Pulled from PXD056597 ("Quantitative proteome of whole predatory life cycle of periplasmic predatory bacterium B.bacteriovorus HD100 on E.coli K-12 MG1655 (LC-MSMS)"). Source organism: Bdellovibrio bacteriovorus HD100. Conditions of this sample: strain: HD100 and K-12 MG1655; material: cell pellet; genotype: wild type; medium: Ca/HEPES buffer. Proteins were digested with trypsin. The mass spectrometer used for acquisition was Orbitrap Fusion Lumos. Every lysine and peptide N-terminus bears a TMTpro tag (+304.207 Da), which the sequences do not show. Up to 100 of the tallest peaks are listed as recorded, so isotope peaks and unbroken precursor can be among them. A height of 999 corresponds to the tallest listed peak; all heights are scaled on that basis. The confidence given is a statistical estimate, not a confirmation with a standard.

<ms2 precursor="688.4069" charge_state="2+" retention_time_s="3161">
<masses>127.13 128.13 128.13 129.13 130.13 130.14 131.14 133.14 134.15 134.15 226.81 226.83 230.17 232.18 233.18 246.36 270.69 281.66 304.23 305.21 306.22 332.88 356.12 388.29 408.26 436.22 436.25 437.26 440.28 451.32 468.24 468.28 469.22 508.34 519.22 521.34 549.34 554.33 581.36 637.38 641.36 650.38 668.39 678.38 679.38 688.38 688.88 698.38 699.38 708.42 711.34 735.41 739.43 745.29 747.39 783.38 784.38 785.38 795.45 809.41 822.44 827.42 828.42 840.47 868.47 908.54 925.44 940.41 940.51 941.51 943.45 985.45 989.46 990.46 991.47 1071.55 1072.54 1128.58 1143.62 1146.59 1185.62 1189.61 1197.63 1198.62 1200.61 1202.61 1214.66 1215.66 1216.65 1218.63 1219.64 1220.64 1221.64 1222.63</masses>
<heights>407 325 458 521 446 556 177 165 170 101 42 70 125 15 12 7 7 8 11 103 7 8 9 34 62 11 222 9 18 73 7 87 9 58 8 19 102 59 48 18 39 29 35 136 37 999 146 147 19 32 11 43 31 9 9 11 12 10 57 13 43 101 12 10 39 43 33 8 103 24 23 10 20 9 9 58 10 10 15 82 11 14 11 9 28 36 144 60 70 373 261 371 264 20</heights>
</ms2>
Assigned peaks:
451.32  y1
508.34  y2
637.38  y3
708.42  y4
795.45  y5
908.54  y6
468.28  b1
581.36  b2
668.39  b3
739.43  b4
868.47  b5
650.38  b3-H2O
440.28  a1
305.21  tag ion
127.13  tag reporter
128.13  tag reporter
128.13  tag reporter
129.13  tag reporter
130.13  tag reporter
130.14  tag reporter
131.14  tag reporter
133.14  tag reporter
134.15  tag reporter
134.15  tag reporter
306.22  tag ion M+1
Peptide candidates:
1. YLSAEGK (99%)
Modified residues: only the fixed ones
Molecular formula: C50[13C]14H104N10[15N]4O18
Matched intensity: 46%
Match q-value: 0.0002
From protein: Proline--tRNA ligase (proS, Q6MIW2)
Measured neutral mass: 1374.799 Da